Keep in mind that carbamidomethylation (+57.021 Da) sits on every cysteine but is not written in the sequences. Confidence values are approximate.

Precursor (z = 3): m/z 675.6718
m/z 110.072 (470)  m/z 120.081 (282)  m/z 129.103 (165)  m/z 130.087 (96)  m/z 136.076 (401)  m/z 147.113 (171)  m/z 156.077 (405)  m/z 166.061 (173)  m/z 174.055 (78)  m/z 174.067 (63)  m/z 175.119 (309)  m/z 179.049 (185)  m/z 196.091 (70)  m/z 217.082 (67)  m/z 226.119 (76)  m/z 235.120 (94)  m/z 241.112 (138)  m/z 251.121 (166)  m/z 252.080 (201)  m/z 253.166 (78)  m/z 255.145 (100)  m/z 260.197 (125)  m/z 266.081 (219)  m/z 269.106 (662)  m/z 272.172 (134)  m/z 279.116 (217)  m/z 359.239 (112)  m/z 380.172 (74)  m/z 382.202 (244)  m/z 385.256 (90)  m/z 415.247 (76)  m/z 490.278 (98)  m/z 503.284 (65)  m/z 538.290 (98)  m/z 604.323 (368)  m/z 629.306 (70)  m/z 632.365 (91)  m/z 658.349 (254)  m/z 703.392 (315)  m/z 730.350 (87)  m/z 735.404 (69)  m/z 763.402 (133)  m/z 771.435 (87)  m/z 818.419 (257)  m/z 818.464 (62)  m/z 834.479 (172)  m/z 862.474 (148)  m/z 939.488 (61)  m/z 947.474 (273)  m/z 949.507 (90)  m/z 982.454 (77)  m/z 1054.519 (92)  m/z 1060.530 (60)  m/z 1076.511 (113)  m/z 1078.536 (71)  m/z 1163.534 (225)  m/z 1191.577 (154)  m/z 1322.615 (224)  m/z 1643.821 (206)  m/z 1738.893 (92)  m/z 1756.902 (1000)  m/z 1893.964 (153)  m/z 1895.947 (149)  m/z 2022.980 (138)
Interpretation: MHLRPQVSEEDVNMAIR - very strong
PTMs: none | Elemental formula: C84H141N27O27S2 | Calculated mass: 2023.9932 Da | Precursor mass error: +0.2 ppm | Share of listed intensity explained: 55% | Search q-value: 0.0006 | Source protein: DNA replication licensing factor MCM2 (LOC118277869, A0A2H1WC07) | Position in protein: 750-766 | Observed mass: 2023.994 Da | Residues whose order the peaks leave open: P5-Q6, A15-I16
Peak identities: 175.119 y1, 359.239 y3, 490.278 y4, 604.323 y5, 703.392 y6, 818.419 y7, 947.474 y8, 1076.511 y9, 1163.534 y10, 1643.821 y14, 1756.902 y15, 1893.964 y16, 269.106 b2, 538.290 b4, 763.402 b6, 382.202 b6^2, 862.474 b7, 949.507 b8, 1078.536 b9, 1322.615 b11, 1738.893 y15-H2O, 1060.530 b9-H2O, 241.112 a2, 735.404 a6, 834.479 a7, 217.082 internal SE, 226.119 internal PQ, 110.072 imm H

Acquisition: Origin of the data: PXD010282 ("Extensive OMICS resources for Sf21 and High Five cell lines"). The study covers Spodoptera frugiperda and Trichoplusia ni. Conditions of this sample: strain: Sf21; material: cells; extract: tryptic peptides, high pH reversed-phase prefractionated; method: MaxQuant Andromeda peak list, HCD FTMS. The digest was prepared with trypsin. Peaks come from MaxQuant's processed lists, in which most multiply charged fragments are given as 1+.